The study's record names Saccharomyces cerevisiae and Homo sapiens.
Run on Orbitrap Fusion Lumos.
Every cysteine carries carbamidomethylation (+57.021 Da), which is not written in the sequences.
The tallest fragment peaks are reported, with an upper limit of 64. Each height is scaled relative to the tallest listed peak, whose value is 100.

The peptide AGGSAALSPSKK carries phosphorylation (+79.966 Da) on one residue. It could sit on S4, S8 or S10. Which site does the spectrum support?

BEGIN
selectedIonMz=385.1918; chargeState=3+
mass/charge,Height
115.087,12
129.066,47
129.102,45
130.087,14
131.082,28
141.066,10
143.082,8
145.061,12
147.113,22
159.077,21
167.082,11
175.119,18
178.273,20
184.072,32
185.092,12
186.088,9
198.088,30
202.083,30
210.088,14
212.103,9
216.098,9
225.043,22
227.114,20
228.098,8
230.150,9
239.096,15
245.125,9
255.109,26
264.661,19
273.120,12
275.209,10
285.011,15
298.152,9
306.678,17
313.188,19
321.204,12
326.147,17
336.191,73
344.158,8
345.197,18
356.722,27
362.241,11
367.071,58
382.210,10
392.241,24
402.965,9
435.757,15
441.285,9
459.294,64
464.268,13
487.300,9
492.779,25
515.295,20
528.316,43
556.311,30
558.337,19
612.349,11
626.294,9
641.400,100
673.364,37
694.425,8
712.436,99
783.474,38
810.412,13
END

The ions y4++ at 230.150, y3 at 362.241 and y4 at 459.294 fit S8 and not S10. On the basis of b4 at 273.120, y5 at 626.294 and y7 at 810.412, the site that fits is S8, not S4. AGGSAALS(+79.97)PSKK, with S8 as the site.

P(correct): 99%
Peak annotations: 115.087 (int. AA-CO), 129.066 (b2), 129.102 (y1-H2O), 130.087 (y1-NH3), 131.082 (int. SA-CO), 141.066 (int. SA-H2O), 143.082 (int. AA), 145.061 (int. GS), 147.113 (y1), 159.077 (int. SA), 167.082 (int. PS-H2O), 184.072 (int. GGS-H2O), 185.092 (int. PS), 186.088 (b3), 198.088 (int. GSA-H2O), 202.083 (int. GGS), 216.098 (int. GSA), 230.150 (y4++), 245.125 (a4), 255.109 (b4-H2O), 264.661 (y5-H3PO4++), 273.120 (b4), 275.209 (y2), 313.188 (int. PSK), 321.204 (y6-H3PO4++), 326.147 (b5-H2O), 344.158 (b5), 356.722 (y7-H3PO4++), 362.241 (y3), 392.241 (y8-H3PO4++), 435.757 (y9-H3PO4++), 441.285 (y4-H2O), 459.294 (y4), 464.268 (y10-H3PO4++), 492.779 (y11-H3PO4++), 528.316 (y5-H3PO4), 626.294 (y5), 641.400 (y6-H3PO4), 712.436 (y7-H3PO4), 783.474 (y8-H3PO4), 810.412 (y7)